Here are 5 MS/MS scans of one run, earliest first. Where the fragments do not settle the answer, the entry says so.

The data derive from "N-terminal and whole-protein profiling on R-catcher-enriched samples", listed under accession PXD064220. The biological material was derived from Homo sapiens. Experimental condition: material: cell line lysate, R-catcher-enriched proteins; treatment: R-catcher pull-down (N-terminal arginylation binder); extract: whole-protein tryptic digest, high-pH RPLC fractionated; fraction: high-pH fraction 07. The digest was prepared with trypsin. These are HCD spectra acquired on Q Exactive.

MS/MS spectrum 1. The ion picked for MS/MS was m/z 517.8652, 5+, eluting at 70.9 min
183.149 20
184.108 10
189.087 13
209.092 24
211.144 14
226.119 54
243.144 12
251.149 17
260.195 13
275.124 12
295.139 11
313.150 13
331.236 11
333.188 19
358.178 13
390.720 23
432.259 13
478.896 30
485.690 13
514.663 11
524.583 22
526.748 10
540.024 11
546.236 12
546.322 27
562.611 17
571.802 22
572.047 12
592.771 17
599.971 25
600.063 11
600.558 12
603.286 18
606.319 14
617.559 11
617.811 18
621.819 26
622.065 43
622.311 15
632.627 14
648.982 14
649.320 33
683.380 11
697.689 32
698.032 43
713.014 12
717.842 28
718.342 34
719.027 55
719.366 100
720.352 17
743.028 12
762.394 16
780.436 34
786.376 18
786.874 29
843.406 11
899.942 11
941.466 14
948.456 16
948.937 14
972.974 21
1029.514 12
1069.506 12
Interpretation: TSNKPLM(ox)IIHHLDEC(cam)PHSQALK
Conf.: 0.99
Formula: C111H181N33O34S2; Monoisotopic mass: 2584.2890 Da; Intensity explained: 48%; Precursor neutral mass: 2584.290 Da
Interpreted peaks: y2 at 260.195, y3 at 331.236, y5 at 546.322, y6 at 683.380, y7 at 780.436, y7 2+ at 390.720, y9 at 1069.506, y10 2+ at 592.771, y11 2+ at 649.320, y12 2+ at 717.842, y12 3+ at 478.896, y13 2+ at 786.376, y13 3+ at 524.583, y15 3+ at 599.971, y16 2+ at 972.974, y16 3+ at 648.982, y17 2+ at 1029.514, y18 3+ at 719.027, b2 at 189.087, y6-H2O 2+ at 333.188, y9-NH3 2+ at 526.748, int PLM(ox) at 358.178, y12 2+ isotope at 718.342, y18 3+ isotope at 719.366, y13 2+ isotope at 786.874

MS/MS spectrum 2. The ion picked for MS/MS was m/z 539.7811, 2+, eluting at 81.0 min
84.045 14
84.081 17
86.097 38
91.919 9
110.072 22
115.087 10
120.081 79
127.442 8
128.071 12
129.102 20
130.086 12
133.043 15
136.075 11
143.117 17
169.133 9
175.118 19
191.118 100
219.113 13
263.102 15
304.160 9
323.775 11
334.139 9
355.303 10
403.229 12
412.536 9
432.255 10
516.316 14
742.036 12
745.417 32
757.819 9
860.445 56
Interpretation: AFDTQLVER
Conf.: 0.99
Formula: C47H75N13O16; Monoisotopic mass: 1077.5455 Da; Intensity explained: 65%; Precursor neutral mass: 1077.548 Da
Interpreted peaks: y1 at 175.118, y2 at 304.160, y3 at 403.229, y4 at 516.316, y6 at 745.417, y7 at 860.445, b2 at 219.113, b3 at 334.139, a2 at 191.118, int FD at 263.102, immonium E-H2O at 84.045, immonium L/I at 86.097, immonium F at 120.081

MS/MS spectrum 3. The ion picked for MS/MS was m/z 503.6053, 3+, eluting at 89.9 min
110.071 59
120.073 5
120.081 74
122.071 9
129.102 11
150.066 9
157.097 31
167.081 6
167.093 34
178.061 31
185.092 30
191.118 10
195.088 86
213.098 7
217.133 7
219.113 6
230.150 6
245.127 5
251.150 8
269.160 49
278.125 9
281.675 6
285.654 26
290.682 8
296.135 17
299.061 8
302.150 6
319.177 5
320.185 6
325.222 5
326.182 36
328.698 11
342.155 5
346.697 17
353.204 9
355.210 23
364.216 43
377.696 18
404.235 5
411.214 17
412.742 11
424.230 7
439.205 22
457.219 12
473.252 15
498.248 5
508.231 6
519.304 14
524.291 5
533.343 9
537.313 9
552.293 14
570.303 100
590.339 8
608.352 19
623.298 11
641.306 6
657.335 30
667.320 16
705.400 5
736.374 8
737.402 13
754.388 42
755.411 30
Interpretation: KFQPDRYQLWK
Conf.: 0.60
Precursor neutral mass: 1507.794 Da
Interpreted peaks: y5 at 737.402, b3 at 404.235, y1-H2O at 129.102, b6-H2O at 754.388, b6-H2O 2+ at 377.696, immonium F at 120.081

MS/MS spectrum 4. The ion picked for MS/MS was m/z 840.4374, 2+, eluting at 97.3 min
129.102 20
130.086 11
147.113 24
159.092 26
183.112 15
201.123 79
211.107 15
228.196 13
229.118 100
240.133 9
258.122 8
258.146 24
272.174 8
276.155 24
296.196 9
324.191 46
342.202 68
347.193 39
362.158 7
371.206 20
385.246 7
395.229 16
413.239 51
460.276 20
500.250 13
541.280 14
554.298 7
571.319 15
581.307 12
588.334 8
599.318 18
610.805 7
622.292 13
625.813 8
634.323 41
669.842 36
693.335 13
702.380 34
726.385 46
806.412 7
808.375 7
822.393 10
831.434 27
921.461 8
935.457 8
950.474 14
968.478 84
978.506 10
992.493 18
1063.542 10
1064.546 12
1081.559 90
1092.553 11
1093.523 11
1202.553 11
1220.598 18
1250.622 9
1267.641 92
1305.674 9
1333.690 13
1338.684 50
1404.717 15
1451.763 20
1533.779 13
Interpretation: EVLAWLEHNQLAEK
Conf.: 0.90
Formula: C76H118N20O23; Monoisotopic mass: 1678.8679 Da; Intensity explained: 88%; Precursor neutral mass: 1678.860 Da
Interpreted peaks: y1 at 147.113, y2 at 276.155, y3 at 347.193, y4 at 460.276, y5 at 588.334, y6 at 702.380, y8 at 968.478, y9 at 1081.559, y9 2+ at 541.280, y10 at 1267.641, y10 2+ at 634.323, y11 at 1338.684, y11 2+ at 669.842, y12 at 1451.763, y12 2+ at 726.385, b2 at 229.118, b3 at 342.202, b4 at 413.239, b5 at 599.318, b8 at 978.506, b9 at 1092.553, b10 at 1220.598, b10 2+ at 610.805, b11 at 1333.690, b12 at 1404.717, b13 at 1533.779, y1-H2O at 129.102, y1-NH3 at 130.086, y2-H2O at 258.146, y8-H2O at 950.474, y9-H2O at 1063.542, y10-NH3 at 1250.622, y10-NH3 2+ at 625.813, b2-H2O at 211.107, b3-H2O at 324.191, b4-H2O at 395.229, b5-H2O at 581.307, a2 at 201.123, a4 at 385.246, a5 at 571.319, a9 at 1064.546, precursor-H2O 2+ at 831.434, int AW at 258.122, int LAW at 371.206, int AWLE at 500.250, immonium W at 159.092

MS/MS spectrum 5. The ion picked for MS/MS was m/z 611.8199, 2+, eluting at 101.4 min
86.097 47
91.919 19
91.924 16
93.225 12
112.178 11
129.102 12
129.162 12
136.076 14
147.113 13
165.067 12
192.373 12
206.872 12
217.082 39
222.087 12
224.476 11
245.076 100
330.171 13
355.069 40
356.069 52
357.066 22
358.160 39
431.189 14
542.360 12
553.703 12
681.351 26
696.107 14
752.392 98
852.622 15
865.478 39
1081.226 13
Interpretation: DELIAYELTR
Conf.: 0.90
Formula: C54H87N13O19; Monoisotopic mass: 1221.6241 Da; Intensity explained: 53%; Precursor neutral mass: 1221.625 Da
Interpreted peaks: y5 at 681.351, y6 at 752.392, y7 at 865.478, b2 at 245.076, b3 at 358.160, a2 at 217.082, immonium L/I at 86.097, immonium Y at 136.076